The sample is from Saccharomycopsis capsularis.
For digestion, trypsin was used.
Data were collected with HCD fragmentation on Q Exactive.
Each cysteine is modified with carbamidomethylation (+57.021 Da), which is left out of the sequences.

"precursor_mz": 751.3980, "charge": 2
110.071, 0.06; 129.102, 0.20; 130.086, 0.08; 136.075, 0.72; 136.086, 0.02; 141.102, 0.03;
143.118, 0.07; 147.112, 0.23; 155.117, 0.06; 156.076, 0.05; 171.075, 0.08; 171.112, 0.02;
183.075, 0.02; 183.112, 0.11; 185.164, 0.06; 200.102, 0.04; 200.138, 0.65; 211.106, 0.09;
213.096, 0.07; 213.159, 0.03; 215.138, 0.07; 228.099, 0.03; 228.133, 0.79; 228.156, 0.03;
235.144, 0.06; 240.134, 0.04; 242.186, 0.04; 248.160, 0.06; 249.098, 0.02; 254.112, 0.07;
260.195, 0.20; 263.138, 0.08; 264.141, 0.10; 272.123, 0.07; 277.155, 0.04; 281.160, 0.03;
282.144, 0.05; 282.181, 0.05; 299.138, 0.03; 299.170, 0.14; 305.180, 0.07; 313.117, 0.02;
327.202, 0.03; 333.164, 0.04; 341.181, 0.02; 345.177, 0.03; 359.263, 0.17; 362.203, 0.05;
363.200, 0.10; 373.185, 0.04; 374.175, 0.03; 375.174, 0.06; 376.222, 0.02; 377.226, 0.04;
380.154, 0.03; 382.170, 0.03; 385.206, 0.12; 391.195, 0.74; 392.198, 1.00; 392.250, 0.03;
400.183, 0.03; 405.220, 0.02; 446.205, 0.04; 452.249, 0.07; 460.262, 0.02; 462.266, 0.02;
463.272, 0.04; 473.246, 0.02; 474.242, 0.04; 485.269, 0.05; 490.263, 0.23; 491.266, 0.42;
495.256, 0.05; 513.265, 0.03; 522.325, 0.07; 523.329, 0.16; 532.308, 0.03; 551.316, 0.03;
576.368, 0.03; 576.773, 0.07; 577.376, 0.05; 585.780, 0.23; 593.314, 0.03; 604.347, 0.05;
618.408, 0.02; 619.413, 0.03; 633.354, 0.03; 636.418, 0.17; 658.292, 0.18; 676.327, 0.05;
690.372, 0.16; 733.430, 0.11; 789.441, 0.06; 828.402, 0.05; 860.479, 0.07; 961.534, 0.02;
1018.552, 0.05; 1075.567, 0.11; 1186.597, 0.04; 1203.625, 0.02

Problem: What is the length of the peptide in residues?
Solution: Length: 16 residues.

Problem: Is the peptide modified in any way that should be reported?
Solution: No reportable modification.

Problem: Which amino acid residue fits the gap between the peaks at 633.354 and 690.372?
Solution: Difference 57.018, in line with glycine (G) (residue mass 57.021).

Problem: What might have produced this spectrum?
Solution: NLAQGGTAVGTGLNTK, 99%

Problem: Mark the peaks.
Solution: 147.112 y1; 248.160 y2; 362.203 y3; 532.308 y5; 633.354 y6; 690.372 y7; 789.441 y8; 860.479 y9; 961.534 y10; 1018.552 y11; 1075.567 y12; 1203.625 y13; 228.133 b2; 299.170 b3; 129.102 y1-H2O; 130.086 y1-NH3; 345.177 y3-NH3; 1186.597 y13-NH3; 593.314 y13-H2O²⁺; 211.106 b2-NH3; 281.160 b3-H2O; 282.144 b3-NH3; 200.138 a2

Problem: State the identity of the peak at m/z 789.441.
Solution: The peak at m/z 789.441 is assigned to y8, which represents the last 8 residues (VGTGLNTK), charge 1+.

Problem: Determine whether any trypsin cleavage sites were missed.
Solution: No, none.

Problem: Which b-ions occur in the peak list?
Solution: b2 and b3.